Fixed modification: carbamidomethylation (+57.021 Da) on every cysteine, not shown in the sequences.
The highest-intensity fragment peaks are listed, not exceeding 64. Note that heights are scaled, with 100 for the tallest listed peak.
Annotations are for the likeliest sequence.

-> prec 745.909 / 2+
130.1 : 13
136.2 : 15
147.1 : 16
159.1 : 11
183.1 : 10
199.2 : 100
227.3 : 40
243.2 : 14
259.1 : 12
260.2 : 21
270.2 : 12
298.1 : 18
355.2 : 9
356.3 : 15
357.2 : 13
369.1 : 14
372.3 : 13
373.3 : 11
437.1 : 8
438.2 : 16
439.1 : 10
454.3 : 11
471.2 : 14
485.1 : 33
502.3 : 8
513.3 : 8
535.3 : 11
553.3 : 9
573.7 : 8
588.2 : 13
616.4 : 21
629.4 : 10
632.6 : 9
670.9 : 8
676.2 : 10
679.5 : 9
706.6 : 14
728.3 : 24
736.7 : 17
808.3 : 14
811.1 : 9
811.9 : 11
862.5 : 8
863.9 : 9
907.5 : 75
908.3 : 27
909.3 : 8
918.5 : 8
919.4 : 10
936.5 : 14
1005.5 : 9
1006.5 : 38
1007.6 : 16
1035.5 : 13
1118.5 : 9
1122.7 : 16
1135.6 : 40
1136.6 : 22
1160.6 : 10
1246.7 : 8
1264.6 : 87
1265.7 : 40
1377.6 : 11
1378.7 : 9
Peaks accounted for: y1 = 147.1; y2 = 260.2; y3 = 373.3; y4 = 502.3; y5 = 616.4; y7 = 907.5; y7²⁺ = 454.3; y8 = 1006.5; y9 = 1135.6; y10 = 1264.6; y11 = 1377.6; b2 = 227.3; b4 = 485.1; b9 = 1118.5; y1-NH3 = 130.1; y2-NH3 = 243.2; y3-H2O = 355.2; y10-H2O = 1246.7; a2 = 199.2; b3 or y3-NH3 = 356.3; immonium Y = 136.2; y7 M+1 = 908.3; y8 M+1 = 1007.6; y9 M+1 = 1136.6; y10 M+1 = 1265.7; y11 M+1 = 1378.7
Ranking: {"IIEEVYQNEILK": 0.99}
Modified residues: none; Protein: RNA helicase aquarius isoform X1 (aqr, A0AC58HMG0); Position in protein: 48-59; Observed mass: 1489.803 Da; Order not shown by the fragments: Y6-Q7

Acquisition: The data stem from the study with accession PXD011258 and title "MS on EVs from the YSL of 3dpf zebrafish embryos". Species sampled: Danio rerio. Recorded for this sample: material: extracellular vesicles. Digest: trypsin. Instrument: LTQ Orbitrap (fragmentation by HCD). MS2 resolution: low (0.5 m/z tolerance).